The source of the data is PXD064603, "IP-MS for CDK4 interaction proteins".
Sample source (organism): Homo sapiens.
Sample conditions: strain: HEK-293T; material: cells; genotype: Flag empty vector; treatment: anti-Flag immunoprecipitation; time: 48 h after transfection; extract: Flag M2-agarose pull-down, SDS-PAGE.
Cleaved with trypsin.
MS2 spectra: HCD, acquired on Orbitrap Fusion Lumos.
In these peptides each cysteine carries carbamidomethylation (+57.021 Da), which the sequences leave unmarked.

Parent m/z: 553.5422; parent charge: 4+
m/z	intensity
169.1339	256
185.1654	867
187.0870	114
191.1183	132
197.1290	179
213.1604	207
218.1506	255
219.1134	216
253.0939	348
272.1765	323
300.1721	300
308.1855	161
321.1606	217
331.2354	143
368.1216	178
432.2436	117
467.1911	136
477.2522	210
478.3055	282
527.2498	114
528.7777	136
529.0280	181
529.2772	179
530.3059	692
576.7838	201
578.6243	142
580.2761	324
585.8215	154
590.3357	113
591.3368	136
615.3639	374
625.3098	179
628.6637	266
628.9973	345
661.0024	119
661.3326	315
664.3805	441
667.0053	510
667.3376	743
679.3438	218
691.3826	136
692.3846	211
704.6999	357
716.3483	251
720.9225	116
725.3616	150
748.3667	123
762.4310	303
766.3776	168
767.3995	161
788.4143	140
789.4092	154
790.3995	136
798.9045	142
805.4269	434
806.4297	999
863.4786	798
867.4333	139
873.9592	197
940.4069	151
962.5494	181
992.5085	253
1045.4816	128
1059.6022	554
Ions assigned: 169.1339 [int(PV-CO)], 185.1654 [a2], 197.1290 [int(PV)], 213.1604 [b2], 218.1506 [y2], 253.0939 [int(DH)], 308.1855 [y5^2+], 331.2354 [y3], 368.1216 [int(DHD)], 432.2436 [y7^2+], 467.1911 [int(DHDV)], 478.3055 [y4], 528.7777 [y18^4+], 529.0280 [y18^4+ 13C], 529.2772 [y18^4+ 13C2], 530.3059 [y9^2+], 576.7838 [b10^2+], 578.6243 [b15^3+], 580.2761 [b5], 585.8215 [y10-H2O^2+], 615.3639 [y5], 625.3098 [b11^2+], 628.6637 [y16^3+], 628.9973 [y16^3+ 13C], 661.3326 [b6-H2O], 667.0053 [y17^3+], 667.3376 [y17^3+ 13C], 679.3438 [b6], 704.6999 [y18^3+], 725.3616 [b13^2+], 748.3667 [b7-H2O], 762.4310 [y6], 766.3776 [b7], 798.9045 [b14^2+], 863.4786 [y7], 867.4333 [b15^2+], 873.9592 [y15^2+], 962.5494 [y8], 1059.6022 [y9]
Best match: VLDHDVSKEEPVTFHFLAK (high)
Modifications: none | Molecular formula: C102H155N25O30 | Calculated monoisotopic mass: 2210.1372 Da | Precursor error: +1.1 ppm | Share of listed intensity explained: 66% | Source protein: Merlin (NF2, P35240) | Stretches of unproven order: K8-E10, A18-K19